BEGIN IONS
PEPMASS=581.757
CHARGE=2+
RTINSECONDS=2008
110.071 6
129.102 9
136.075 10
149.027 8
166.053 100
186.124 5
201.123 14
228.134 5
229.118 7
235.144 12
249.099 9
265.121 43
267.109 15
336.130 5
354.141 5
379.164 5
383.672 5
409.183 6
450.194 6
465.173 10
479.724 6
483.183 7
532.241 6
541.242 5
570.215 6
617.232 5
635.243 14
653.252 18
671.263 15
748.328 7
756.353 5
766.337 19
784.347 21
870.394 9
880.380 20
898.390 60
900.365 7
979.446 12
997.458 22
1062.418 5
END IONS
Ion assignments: 166.053 y1+, 898.390 b8+, 265.121 y2+, 997.458 b9+, 784.347 b7+, 880.380 b8-H2O+, 766.337 b7-H2O+, 653.252 b6-H2O+, 671.263 b6+, 267.109 b2+, 201.123 y2-CH4SO+, 979.446 b9-H2O+, 465.173 b4-H2O+, 249.099 b2-H2O+, 870.394 a8+, 483.183 b4+, 570.215 b5+, 110.071 imm H, 354.141 b3+, 756.353 a7+, 379.164 y3+, 228.134 int(LN), 383.672 b7-H2O++
Ranking: {"EHSESTLNVM(+15.99)": "99%"}
Modifications: oxidation on M10
Molecular formula: C46H75N13O20S
Theoretical neutral mass: 1161.4972 Da
Matched intensity: 78%
Cleavages seen: 8 of 9
Protein: Phosphatidylinositol 4-kinase alpha (PI4KA, P42356)
Taxon: Homo sapiens
Stretches of unproven order: E1-H2

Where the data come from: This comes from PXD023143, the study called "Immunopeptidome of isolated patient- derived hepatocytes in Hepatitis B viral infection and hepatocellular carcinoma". organism=Homo sapiens. The sample: extract: HLA-I bound peptides (immunoprecipitation). No protease was added before measurement. Precursors were fragmented using HCD; instrument: Orbitrap Fusion Lumos.